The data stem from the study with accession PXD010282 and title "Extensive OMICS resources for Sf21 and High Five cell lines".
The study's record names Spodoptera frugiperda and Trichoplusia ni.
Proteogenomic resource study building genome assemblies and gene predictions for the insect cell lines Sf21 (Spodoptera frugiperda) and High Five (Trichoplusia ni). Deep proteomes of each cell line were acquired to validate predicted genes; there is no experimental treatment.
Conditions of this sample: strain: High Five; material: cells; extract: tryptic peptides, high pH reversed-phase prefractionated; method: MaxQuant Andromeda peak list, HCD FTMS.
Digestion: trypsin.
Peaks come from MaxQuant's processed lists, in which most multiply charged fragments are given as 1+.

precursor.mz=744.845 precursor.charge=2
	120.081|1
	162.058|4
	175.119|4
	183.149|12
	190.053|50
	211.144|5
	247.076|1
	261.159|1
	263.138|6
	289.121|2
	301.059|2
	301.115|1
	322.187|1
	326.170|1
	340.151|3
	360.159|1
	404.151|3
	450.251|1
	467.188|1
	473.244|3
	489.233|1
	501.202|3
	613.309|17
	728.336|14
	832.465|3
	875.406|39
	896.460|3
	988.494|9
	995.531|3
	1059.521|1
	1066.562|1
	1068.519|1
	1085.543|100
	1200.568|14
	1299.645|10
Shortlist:
1) [Acetyl]-M[Oxidation]VDPIFDYQFR, probability 99%
Elemental formula: C69H97N15O20S
Calculated monoisotopic mass: 1487.6755 Da
Cleavages seen: 10 of 10
Measured neutral mass: 1487.675 Da
Order not shown by the fragments: none
What each peak is:
y8	1085.543
b1	190.053
y6	875.406
y4	613.309
y9	1200.568
y5	728.336
internal-PI-28	183.149
y10	1299.645
y7	988.494
internal-PI	211.144
a1	162.058
y1	175.119
b3-64	340.151
b4	501.202
b3	404.151
b2	289.121
y8-17	1068.519
internal-IF	261.159
y2	322.187
y3	450.251
imm. F	120.081
internal-DPI	326.170